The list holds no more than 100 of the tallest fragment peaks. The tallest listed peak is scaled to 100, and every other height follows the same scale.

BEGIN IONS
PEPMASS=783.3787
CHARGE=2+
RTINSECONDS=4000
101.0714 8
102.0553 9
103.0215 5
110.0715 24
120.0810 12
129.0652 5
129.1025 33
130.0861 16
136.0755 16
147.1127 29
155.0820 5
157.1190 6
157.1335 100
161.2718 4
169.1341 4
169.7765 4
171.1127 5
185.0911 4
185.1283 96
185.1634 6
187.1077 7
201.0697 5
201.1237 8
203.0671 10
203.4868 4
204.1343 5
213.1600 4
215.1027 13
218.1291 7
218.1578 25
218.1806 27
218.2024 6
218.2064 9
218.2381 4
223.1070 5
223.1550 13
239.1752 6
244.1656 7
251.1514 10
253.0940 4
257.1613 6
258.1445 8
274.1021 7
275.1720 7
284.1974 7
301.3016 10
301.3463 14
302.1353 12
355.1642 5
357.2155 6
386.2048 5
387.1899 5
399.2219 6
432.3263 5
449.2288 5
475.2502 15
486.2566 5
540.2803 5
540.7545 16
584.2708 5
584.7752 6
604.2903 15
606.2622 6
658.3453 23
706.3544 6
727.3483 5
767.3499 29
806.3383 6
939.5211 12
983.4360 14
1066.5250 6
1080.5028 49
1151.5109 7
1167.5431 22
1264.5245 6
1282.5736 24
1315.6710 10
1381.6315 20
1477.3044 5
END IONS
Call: AIVDSPCIYEAEQK
Confidence in the match: very high, 99%
Theoretical neutral mass: 1564.7443 Da; Intensity explained: 64%; Bond coverage: 10 of 13; From protein: Adhesion G protein-coupled receptor L2 (Adgrl2, Q8JZZ7); Protein's organism: Mus musculus; Observed mass: 1564.743 Da; Residues whose order the peaks leave open: A1-I2, C7-I8, A11-E12
Labelled peaks:
y1: 147.1127
y2: 275.1720
y4: 475.2502
y5: 604.2903
y6: 767.3499
y8: 983.4360
y9: 1080.5028
y9 2+: 540.7545
y10: 1167.5431
y10 2+: 584.2708
y11: 1282.5736
y12: 1381.6315
b2: 185.1283
b3: 284.1974
b4: 399.2219
b5: 486.2566
y1-H2O: 129.1025
y1-NH3: 130.0861
y2-H2O: 257.1613
y2-NH3: 258.1445
y3-H2O: 386.2048
y3-NH3: 387.1899
a2: 157.1335
int(SP): 185.0911
int(IV-CO): 185.1634
int(VD-CO): 187.1077
int(PC): 201.0697
int(DS): 203.0671
int(IV): 213.1600
int(VD): 215.1027
int(VDS): 302.1353
int(PCIYE): 606.2622
imm Q: 101.0714
imm E: 102.0553
imm Y: 136.0755
y10 2+ M+1: 584.7752

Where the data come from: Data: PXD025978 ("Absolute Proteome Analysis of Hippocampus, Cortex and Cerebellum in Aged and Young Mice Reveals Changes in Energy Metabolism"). Taxonomy: Mus musculus. Sample conditions: strain: C57BL/10J; extract: SDS lysate, MED FASP LysC and trypsin digest. Digestion protease: trypsin. MS/MS on Q Exactive HF, fragmentation by HCD.